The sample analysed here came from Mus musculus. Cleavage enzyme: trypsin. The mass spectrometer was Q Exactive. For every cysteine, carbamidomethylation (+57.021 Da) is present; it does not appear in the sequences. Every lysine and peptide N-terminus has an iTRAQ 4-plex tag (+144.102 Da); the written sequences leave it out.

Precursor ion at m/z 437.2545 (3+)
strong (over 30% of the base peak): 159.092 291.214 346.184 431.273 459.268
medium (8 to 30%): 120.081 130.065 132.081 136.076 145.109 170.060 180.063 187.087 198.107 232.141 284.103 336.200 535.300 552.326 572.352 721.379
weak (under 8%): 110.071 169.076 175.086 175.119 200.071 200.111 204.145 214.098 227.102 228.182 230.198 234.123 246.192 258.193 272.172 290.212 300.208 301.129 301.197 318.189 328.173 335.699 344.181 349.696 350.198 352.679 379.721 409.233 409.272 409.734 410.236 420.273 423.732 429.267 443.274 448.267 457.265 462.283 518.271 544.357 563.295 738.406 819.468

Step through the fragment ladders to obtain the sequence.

At charge 3+, a precursor m/z of 437.2545 gives a neutral mass of 1308.742 Da.

y ladder as read from the C-terminus, with water plus a proton (19.018) as the base:
y1 291.214: +272.196 = K(+144.10)
y3 552.326: +261.112 = possibly F + N
y4 738.406: +186.080 = W
Difference between MH+ and the last y ion: 571.34 = a gap of unknown composition

b ions in order from the N-terminus, measured from a proton (1.007):
b1 232.141: +231.134 = S with the terminal +144.10
b2 346.184: +114.043 = N
b3 459.268: +113.084 = L/I
b4 572.352: +113.084 = L/I

From these steps alone: SNLLW[gap 261.112]K. Any L could be I.

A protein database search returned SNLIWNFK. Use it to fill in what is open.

261.112 Da is NF, whose residues add up to 261.111.
Peptide mass: 1308.743 Da (calculated).

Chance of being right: 99%
Fragment assignments:
459.268	b3
159.092	imm(W)
431.273	a3
346.184	b2
291.214	y1
552.326	y3
120.081	imm(F)
535.300	y3-NH3
145.109	intact tag
572.352	b4
721.379	y4-NH3
232.141	b1
738.406	y4
544.357	a4
318.189	a2
328.173	b2-H2O
420.273	y2-H2O
301.129	int. WN
204.145	a1